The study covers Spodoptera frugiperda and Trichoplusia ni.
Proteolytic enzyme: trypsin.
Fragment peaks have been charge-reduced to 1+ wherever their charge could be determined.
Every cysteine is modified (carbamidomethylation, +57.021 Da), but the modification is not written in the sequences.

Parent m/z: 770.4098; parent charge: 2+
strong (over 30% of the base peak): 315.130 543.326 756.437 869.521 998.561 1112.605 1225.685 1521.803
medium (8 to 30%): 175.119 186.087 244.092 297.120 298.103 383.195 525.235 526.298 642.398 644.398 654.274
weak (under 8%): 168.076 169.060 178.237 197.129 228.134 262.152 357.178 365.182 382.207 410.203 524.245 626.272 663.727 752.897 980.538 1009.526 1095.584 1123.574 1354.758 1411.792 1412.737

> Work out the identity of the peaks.
y1 +R 175.12 | y2 +S 262.15 | y5 +PAI 543.33 | y6 +V 642.40 | y7 +N 756.44 | y8 +I 869.52 | y9 +E 998.56 | y10 +N 1112.61 | y11 +I 1225.69 | b2 +QG 186.09 | b3 +E 315.13 | y5-NH3 526.30 | y10-NH3 1095.58 | b2-H2O 168.08 | b2-NH3 169.06 | b3-H2O 297.12 | b3-NH3 298.10 | b4-H2O 410.20 | b5-H2O 524.25 | b5-NH3 525.24 | b6-NH3 654.27 | VP internal 197.13 | IN internal 228.13 | NE internal 244.09 | EIN internal 357.18 | NVPA internal 382.21

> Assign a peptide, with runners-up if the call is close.
1) QGEINEINVPAISR	99%

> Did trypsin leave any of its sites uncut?
Missed sites: 0.